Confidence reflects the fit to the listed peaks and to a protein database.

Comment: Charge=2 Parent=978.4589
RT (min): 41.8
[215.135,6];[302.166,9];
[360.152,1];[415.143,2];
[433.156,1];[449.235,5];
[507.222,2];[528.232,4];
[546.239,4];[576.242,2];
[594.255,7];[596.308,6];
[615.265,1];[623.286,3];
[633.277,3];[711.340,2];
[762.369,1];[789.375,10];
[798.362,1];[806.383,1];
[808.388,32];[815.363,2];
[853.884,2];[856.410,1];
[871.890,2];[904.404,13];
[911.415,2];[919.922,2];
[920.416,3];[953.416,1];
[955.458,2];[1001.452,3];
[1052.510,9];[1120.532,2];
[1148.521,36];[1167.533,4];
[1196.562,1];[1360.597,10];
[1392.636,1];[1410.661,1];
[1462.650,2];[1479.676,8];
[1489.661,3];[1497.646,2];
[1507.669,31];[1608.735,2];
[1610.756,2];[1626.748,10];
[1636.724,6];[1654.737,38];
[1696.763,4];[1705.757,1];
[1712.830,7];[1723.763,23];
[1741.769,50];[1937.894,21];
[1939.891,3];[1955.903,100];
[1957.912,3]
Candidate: DETSLSRDPFPDFFSPV
Match confidence: secure, 99%
Formula: C89H126N20O30
Monoisotopic mass: 1954.8949 Da
Precursor mass error: +4.3 ppm
Intensity explained: 89%
Cleavages seen: 15 of 16
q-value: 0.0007
Neutral mass: 1954.903 Da
Specificity: one end was not made by the enzyme
Stretches of unproven order: D1-E2
Identified fragments: prec = 1955.903, b15 = 1741.769, b14 = 1654.737, b10 = 1148.521, y7 = 808.388, b13 = 1507.669, b15-H2O = 1723.763, b8 = 904.404, a14 = 1626.748, b12 = 1360.597, b7 = 789.375, y9 = 1052.510, y3 = 302.166, a13 = 1479.676, int PDFFS = 594.255, b14-H2O = 1636.724, y2 = 215.135, y5 = 596.308, y4 = 449.235, y10 = 1167.533, b5-H2O = 528.232, b5 = 546.239, b13-H2O = 1489.661, b16²⁺ M+1 = 920.416, b6 = 633.277, b11²⁺ = 623.286, b9 = 1001.452, b16-NH3²⁺ = 911.415, b4-H2O = 415.143, b16²⁺ = 919.922, y8 = 955.458, y14 = 1610.756, int FPDF = 507.222, y6 = 711.340, a10 = 1120.532, b4 = 433.156, int DPF = 360.152, y13²⁺ = 762.369, b6-H2O = 615.265, y12 = 1410.661, y12-H2O = 1392.636, y15²⁺ = 856.410

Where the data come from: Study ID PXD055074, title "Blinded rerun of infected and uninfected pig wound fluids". Organism: Sus scrofa domesticus. Sample details: material: wound fluid from dressing; time: 24 hours post infection (day 1); extract: endogenous peptides (30 kDa filtrate). The peptides come from proteins digested with trypsin. MS used: timsTOF HT.